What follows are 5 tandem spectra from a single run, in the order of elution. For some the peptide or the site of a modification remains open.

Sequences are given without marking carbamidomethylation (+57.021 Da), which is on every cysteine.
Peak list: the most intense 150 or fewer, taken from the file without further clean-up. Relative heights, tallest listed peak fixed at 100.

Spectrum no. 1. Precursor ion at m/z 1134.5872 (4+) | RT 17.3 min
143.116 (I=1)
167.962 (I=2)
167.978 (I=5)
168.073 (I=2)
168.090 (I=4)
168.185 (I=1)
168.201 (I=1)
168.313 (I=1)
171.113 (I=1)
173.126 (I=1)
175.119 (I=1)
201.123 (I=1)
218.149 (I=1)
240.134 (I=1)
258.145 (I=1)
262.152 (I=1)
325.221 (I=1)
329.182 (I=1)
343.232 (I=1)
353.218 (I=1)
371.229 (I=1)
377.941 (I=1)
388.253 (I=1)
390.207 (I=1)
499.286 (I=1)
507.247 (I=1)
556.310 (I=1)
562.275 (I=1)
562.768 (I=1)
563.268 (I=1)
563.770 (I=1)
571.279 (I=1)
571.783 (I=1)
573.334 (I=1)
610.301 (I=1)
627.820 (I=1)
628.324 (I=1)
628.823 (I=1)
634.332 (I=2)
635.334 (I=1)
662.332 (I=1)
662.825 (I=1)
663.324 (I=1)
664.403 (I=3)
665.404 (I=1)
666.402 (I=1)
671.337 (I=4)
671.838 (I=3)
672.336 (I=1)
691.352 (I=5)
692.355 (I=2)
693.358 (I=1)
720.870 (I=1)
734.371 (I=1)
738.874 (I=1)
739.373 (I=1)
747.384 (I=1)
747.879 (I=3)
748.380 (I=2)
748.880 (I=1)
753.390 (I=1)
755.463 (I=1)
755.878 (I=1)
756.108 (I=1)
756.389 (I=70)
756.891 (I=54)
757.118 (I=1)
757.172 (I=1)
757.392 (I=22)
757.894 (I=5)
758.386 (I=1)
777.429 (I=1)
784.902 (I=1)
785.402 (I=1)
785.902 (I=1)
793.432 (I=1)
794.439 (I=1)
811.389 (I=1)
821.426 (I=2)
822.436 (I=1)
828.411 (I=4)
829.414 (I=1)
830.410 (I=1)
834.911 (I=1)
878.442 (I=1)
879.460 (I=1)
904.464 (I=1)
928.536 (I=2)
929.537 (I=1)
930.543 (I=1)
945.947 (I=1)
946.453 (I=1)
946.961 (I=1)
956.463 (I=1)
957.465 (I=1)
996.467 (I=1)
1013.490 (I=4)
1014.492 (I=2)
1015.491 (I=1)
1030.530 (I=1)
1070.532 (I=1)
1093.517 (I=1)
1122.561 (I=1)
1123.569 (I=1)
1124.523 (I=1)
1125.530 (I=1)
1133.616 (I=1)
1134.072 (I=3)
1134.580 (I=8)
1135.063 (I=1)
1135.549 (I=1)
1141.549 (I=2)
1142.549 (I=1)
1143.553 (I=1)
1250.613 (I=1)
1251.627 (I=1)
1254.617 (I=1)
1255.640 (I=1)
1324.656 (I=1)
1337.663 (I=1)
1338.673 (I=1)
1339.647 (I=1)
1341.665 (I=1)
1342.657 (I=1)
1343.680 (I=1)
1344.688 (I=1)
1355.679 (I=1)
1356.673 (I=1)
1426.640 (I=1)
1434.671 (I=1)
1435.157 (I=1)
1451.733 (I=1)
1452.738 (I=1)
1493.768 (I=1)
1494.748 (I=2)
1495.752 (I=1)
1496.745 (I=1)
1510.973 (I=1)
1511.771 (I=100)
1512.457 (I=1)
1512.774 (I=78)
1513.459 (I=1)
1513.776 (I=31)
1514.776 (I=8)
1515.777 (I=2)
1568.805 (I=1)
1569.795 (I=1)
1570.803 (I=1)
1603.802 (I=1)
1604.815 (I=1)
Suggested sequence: none found

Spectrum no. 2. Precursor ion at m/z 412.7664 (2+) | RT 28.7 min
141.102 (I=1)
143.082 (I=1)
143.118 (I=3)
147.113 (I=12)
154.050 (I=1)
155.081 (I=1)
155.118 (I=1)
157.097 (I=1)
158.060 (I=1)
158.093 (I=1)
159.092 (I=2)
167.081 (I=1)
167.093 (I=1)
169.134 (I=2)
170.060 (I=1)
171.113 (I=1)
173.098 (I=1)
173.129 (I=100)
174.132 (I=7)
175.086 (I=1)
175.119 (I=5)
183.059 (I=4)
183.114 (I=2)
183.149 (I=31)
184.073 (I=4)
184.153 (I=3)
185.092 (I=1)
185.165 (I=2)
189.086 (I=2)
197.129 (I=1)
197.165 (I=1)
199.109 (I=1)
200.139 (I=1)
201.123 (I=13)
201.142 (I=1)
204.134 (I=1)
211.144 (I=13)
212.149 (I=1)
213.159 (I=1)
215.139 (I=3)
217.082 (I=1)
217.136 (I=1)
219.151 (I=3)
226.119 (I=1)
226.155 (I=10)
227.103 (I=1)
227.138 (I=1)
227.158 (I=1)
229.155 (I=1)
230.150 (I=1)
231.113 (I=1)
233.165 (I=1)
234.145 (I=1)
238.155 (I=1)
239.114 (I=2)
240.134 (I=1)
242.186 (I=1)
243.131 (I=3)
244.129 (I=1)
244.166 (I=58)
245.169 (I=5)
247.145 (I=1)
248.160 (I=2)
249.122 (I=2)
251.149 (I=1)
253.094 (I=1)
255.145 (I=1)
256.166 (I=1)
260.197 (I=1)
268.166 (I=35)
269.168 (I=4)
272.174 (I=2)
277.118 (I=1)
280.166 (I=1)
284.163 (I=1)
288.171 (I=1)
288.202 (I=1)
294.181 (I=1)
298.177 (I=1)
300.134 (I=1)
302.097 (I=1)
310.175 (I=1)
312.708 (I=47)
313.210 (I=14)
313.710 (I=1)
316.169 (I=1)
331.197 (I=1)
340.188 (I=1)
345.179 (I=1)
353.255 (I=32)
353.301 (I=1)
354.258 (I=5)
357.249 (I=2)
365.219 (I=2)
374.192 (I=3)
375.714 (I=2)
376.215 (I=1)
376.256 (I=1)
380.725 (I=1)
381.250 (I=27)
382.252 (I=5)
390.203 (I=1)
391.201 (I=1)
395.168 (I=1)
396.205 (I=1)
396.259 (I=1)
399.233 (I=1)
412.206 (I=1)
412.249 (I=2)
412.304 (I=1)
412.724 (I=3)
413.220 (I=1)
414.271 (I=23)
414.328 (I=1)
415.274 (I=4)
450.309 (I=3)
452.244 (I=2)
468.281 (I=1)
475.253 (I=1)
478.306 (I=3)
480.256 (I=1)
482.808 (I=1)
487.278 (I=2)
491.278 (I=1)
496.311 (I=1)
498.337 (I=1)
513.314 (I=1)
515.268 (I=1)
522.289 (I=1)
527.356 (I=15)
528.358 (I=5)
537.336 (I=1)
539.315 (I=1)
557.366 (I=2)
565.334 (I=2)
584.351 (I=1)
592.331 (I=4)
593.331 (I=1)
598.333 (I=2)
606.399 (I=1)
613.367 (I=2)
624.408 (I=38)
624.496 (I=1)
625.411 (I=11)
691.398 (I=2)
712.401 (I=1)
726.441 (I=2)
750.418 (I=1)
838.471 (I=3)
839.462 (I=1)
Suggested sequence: SLPIGIPK, about even, 60% / none of these, about even, 40%
What each peak is: 147.113 (y1), 244.166 (y2), 357.249 (y3), 527.356 (y5), 624.408 (y6), 312.708 (y6++), 201.123 (b2), 298.177 (b3), 468.281 (b5), 226.155 (y2-H2O), 227.138 (y2-NH3), 396.259 (y4-H2O), 183.114 (b2-H2O), 280.166 (b3-H2O), 173.129 (a2), 143.118 (int IG-CO), 171.113 (int IG), 183.149 (int LP-CO), 211.144 (int LP), 268.166 (int PIG), 381.250 (int LPIG), 478.306 (int PIGIP), 174.132 (a2 isotope), 184.153 (int LP-CO isotope), 212.149 (int LP isotope), 227.158 (y2-H2O isotope), 245.169 (y2 isotope), 269.168 (int PIG isotope), 313.210 (y6++ isotope), 313.710 (y6++ 2nd isotope), 382.252 (int LPIG isotope), 528.358 (y5 isotope), 625.411 (y6 isotope)

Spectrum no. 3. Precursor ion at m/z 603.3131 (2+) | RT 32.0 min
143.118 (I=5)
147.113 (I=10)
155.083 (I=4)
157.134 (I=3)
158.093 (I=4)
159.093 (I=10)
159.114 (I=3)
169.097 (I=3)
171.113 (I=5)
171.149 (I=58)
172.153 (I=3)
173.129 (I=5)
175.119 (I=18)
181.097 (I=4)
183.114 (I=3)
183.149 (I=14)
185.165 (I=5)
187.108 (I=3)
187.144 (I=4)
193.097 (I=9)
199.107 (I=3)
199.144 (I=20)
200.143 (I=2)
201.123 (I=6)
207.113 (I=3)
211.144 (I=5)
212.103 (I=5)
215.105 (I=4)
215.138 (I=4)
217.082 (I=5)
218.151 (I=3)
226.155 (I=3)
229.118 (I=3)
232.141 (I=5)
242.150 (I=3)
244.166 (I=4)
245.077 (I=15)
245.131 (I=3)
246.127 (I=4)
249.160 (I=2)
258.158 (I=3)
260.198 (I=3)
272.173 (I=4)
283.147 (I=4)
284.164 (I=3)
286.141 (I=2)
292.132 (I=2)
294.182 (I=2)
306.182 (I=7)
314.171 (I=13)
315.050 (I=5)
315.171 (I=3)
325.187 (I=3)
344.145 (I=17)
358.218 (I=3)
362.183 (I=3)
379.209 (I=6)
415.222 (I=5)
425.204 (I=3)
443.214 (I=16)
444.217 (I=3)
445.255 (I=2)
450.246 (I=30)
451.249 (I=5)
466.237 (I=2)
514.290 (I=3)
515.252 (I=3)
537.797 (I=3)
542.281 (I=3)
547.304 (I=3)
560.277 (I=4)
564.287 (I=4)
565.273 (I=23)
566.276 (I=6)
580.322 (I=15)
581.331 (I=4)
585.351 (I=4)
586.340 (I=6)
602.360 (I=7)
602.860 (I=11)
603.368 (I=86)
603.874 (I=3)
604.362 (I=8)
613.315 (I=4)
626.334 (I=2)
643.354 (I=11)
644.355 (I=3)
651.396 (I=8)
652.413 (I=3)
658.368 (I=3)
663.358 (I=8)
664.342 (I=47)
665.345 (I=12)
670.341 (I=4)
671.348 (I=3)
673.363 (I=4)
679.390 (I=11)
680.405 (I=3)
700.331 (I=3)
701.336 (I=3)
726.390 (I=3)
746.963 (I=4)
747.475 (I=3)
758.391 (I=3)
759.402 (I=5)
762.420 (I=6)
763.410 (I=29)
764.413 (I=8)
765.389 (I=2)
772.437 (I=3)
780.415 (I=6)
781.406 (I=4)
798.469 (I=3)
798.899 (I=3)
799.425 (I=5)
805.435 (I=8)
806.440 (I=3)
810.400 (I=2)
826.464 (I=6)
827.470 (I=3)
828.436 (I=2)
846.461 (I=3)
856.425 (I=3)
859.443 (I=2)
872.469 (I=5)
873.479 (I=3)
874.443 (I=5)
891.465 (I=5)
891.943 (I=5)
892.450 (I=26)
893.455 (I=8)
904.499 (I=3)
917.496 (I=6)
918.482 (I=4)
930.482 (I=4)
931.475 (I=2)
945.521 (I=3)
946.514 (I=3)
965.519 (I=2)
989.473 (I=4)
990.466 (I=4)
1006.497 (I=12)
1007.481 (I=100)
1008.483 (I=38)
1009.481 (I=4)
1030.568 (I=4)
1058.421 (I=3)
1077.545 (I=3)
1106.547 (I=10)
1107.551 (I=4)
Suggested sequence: not identified

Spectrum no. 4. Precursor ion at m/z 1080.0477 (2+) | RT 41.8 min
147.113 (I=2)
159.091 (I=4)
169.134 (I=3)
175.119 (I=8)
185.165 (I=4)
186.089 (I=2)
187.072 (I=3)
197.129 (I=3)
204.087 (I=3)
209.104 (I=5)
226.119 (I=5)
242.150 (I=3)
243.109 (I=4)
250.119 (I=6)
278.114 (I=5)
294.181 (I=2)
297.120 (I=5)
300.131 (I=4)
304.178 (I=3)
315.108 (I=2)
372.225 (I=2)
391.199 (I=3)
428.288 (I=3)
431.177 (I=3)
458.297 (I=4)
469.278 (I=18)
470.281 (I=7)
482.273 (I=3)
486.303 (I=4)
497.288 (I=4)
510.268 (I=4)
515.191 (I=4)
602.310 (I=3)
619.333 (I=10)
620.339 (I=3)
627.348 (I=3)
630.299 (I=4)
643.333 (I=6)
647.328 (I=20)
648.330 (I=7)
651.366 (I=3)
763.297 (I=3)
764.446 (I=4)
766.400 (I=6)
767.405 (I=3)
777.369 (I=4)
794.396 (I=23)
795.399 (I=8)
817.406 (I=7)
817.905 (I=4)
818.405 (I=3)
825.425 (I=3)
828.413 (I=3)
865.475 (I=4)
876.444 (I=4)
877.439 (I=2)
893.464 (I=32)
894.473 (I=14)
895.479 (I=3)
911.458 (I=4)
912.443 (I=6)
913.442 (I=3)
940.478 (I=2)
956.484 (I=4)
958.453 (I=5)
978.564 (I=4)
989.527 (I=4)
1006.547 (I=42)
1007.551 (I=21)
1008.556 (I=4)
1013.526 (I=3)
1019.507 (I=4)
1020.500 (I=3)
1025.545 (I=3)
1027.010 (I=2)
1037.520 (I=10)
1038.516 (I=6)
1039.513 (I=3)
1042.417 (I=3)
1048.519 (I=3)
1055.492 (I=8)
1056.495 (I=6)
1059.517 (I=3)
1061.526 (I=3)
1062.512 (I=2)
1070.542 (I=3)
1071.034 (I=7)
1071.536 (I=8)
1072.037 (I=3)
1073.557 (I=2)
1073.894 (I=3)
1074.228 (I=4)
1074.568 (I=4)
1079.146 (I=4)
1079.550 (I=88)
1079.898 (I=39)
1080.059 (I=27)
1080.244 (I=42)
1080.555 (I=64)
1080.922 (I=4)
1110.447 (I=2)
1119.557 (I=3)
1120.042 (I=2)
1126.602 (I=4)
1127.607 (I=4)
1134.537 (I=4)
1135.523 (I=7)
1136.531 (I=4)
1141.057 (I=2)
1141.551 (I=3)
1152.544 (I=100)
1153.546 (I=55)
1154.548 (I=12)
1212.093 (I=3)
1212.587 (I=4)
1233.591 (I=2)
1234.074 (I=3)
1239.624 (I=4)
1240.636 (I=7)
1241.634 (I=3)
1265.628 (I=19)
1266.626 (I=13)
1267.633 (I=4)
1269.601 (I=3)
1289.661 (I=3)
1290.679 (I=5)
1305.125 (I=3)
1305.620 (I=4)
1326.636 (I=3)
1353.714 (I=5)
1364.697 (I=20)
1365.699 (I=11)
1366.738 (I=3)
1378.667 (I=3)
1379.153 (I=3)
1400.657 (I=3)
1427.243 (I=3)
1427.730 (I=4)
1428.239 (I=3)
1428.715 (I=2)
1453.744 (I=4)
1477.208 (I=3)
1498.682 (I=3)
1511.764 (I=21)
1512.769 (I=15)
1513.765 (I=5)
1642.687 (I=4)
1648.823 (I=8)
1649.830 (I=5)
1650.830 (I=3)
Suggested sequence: no confident match

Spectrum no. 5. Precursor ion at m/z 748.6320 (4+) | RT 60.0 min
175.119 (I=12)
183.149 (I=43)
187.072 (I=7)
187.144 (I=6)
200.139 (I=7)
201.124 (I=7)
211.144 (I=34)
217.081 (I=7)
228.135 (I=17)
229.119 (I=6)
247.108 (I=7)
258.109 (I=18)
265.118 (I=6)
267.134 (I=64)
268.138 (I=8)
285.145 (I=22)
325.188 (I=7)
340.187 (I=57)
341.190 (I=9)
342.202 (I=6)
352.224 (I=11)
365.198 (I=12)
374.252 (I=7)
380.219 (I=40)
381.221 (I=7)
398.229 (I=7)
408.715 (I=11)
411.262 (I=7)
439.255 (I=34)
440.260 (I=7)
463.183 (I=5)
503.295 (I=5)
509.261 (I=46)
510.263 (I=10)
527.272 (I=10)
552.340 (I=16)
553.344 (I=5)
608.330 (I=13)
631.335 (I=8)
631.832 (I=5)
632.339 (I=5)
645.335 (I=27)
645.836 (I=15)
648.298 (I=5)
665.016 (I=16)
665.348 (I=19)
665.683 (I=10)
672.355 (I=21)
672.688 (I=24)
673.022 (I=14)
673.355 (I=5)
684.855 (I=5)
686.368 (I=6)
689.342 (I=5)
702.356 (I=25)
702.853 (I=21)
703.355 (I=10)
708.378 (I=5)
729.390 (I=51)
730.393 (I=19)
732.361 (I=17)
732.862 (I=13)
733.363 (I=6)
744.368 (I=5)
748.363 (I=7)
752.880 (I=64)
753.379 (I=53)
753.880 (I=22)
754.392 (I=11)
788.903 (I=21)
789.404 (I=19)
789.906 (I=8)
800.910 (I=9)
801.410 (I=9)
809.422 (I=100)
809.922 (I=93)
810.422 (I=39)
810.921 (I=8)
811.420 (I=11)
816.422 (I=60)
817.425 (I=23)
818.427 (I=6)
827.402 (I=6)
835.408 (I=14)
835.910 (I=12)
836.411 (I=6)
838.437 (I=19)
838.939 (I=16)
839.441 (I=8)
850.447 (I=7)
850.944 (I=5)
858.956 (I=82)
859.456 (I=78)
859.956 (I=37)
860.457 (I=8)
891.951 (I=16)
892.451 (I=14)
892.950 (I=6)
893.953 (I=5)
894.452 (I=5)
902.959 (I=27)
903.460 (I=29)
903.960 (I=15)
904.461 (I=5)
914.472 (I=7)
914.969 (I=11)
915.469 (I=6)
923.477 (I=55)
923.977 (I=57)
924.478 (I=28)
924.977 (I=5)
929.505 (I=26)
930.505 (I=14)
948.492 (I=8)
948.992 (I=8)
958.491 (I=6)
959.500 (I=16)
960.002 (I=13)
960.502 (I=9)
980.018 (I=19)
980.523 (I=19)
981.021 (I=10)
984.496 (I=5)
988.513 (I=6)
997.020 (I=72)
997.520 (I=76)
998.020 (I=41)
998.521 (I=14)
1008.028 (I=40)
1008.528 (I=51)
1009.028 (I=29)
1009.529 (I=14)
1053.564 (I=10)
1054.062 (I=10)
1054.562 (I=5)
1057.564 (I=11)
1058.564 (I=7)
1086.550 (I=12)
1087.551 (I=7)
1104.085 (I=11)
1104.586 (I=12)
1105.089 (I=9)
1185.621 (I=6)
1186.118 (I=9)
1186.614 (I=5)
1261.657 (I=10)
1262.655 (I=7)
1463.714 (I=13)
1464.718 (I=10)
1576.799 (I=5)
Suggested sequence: not identified

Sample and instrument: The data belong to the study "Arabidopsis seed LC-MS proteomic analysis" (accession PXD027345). Sample: Arabidopsis thaliana. Sample details: strain: Columbia-0; material: germinating seeds; genotype: wild type; extract: total protein, chloroform/methanol precipitation, tryptic digest. Digest: trypsin. The instrument in this experiment was Q Exactive HF; ions were fragmented by HCD.